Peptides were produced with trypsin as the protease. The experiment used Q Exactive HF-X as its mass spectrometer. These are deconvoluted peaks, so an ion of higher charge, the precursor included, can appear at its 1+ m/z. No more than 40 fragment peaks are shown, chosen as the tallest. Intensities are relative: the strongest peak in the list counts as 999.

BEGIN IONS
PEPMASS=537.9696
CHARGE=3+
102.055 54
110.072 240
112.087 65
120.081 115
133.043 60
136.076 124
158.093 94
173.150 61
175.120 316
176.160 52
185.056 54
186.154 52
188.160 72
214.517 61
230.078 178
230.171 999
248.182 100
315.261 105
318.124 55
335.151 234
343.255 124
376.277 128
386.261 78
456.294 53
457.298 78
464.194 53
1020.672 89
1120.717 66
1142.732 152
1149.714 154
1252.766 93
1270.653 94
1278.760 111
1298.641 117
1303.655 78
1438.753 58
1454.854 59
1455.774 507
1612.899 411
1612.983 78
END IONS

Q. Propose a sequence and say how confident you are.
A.
#1 (+229.16)-IFK(+229.16)TAEEC(+57.02)R (near certain)

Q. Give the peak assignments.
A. 175.120 -> y(1), 335.151 -> y(2), 464.194 -> y(3), 343.255 -> b(1), 158.093 -> y(1)-NH3, 318.124 -> y(2)-NH3, 315.261 -> a(1), 102.055 -> immonium E, 112.087 -> immonium R-NH3, 120.081 -> immonium F, 133.043 -> immonium C(cam), 230.171 -> tag ion

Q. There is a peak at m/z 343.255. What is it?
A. Ion b(1) is the peak at m/z 343.255: the first residue (I), charge 1+.

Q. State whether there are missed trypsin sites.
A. 1 altogether: after K3.

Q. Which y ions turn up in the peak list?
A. y1, y2 and y3.

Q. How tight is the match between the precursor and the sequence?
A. The error is +0.8 ppm relative to the theoretical m/z of 537.9691.